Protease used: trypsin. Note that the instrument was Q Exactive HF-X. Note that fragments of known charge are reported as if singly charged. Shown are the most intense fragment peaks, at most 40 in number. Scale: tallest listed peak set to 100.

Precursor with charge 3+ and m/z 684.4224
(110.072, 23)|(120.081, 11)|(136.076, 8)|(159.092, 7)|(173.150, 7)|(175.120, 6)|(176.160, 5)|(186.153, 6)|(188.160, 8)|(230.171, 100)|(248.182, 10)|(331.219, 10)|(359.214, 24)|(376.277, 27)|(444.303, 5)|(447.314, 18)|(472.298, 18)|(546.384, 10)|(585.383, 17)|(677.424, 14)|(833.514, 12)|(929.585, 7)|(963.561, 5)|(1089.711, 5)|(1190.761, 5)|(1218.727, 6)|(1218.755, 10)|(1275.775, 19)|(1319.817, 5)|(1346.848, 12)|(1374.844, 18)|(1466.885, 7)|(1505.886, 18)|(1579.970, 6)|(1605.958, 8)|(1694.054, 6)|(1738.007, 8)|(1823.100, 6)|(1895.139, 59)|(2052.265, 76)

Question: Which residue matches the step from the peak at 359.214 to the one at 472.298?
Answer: The separation is 113.084, consistent with leucine or isoleucine (L/I) at residue mass 113.084.

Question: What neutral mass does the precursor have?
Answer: That works out to 2050.245 Da: (m/z − 1.00728) × 3.

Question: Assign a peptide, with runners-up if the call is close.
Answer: {"[TMT6plex]-ELLFK[TMT6plex]EGVMVAK[TMT6plex]": "99%"}

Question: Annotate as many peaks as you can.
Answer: [(120.081, "F immonium"), (230.171, "cleaved tag"), (331.219, "a1"), (359.214, "b1"), (376.277, "y1"), (444.303, "a2"), (447.314, "y2"), (472.298, "b2"), (546.384, "y3"), (585.383, "b3"), (677.424, "y4"), (833.514, "y6"), (1089.711, "b5"), (1190.761, "a6"), (1218.755, "b6"), (1275.775, "b7"), (1319.817, "y8"), (1346.848, "a8"), (1374.844, "b8"), (1466.885, "y9"), (1505.886, "b9"), (1579.970, "y10")]